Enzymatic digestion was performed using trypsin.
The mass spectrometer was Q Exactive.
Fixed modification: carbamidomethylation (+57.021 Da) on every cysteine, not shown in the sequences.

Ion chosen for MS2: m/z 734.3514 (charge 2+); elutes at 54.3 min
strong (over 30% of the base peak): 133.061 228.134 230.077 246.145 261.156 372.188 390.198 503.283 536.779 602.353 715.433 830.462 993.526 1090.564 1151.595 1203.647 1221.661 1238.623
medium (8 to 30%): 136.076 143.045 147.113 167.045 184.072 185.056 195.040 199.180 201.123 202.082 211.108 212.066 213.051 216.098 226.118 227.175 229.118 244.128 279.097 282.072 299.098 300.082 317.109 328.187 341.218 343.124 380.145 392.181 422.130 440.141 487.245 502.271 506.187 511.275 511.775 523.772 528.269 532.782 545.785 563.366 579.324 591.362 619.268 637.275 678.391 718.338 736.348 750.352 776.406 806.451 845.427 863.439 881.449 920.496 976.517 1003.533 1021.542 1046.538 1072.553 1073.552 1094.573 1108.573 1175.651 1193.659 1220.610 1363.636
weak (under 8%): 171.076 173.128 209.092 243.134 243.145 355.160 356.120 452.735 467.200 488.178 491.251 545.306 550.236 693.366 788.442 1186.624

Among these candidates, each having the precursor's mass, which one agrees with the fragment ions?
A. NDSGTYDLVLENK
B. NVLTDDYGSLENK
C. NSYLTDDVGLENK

Option A.

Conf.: almost certain
Fragment annotation:
y4 503.283
b2 230.077
y2 261.156
y7 830.462
y3-18 372.188
y8 993.526
y3 390.198
y5 602.353
y11 1238.623
y6 715.433
y10 1151.595
a2 202.082
b2-17 213.051
y9 1094.573
b3 317.109
y2-17 244.128
YDL internal 392.181
DLV internal 328.187
Imm-Y 136.076
y1 147.113
b2-18 212.066
b3-17 300.082
b3-18 299.098
TYD internal 380.145
y11-18 1220.610
YDLV internal 491.251
b4-18 356.120
y2-18 243.145